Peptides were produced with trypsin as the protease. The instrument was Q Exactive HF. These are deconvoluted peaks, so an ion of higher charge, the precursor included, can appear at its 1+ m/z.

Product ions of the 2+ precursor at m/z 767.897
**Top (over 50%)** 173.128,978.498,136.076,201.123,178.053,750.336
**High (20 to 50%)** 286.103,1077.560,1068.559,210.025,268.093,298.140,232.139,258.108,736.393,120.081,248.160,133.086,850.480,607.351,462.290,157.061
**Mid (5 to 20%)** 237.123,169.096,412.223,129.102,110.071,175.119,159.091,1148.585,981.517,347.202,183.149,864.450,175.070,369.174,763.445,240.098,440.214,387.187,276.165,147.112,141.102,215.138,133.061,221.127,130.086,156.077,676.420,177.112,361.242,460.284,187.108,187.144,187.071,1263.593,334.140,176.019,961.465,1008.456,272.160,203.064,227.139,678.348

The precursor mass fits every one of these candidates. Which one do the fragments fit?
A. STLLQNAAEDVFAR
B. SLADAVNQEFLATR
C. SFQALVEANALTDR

Choose B, SLADAVNQEFLATR.

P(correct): 0.99
Assigned peaks: a2 = 173.128, y8 = 978.498, b2 = 201.123, y9 = 1077.560, int ADA = 258.108, y6 = 736.393, imm(F) = 120.081, y5 = 607.351, y1 = 175.119, y10 = 1148.585, y3 = 347.202, y7 = 864.450, b4-18 = 369.174, b5-18 = 440.214, b4 = 387.187, y2 = 276.165, y4 = 460.284, y8-17 = 961.465, b3 = 272.160